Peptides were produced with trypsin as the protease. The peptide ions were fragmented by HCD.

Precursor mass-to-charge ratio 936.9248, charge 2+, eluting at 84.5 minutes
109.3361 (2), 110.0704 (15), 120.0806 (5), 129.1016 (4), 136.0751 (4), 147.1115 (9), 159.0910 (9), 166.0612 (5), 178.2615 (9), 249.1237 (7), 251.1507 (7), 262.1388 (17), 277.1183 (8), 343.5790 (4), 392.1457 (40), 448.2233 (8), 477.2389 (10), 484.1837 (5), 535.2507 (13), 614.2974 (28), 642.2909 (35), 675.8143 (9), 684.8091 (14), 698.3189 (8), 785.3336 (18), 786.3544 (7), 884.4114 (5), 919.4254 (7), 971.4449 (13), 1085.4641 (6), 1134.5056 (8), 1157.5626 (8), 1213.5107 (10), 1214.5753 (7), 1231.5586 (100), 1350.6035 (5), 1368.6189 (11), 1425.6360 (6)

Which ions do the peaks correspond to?
ion	m/z
imm. H	110.0704
imm. F	120.0806
y1-H2O+	129.1016
imm. Y	136.0751
y1+	147.1115
imm. W	159.0910
a2+	249.1237
int. IH	251.1507
y2+	262.1388
b2+	277.1183
b3+	392.1457
y3+	448.2233
y4+	535.2507
b5+	642.2909
y11-H2O++	675.8143
y11++	684.8091
y5+	698.3189
y6+	785.3336
y7+	884.4114
y8+	971.4449
y9+	1134.5056
y10+	1231.5586
y11-H2O+	1350.6035
y11+	1368.6189
b12+	1425.6360

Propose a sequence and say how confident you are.
FEDIHPYSVSYSWDK
Posterior probability: 99%
Alternative assignments: none

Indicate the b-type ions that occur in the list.
b2, b3, b5 and b12.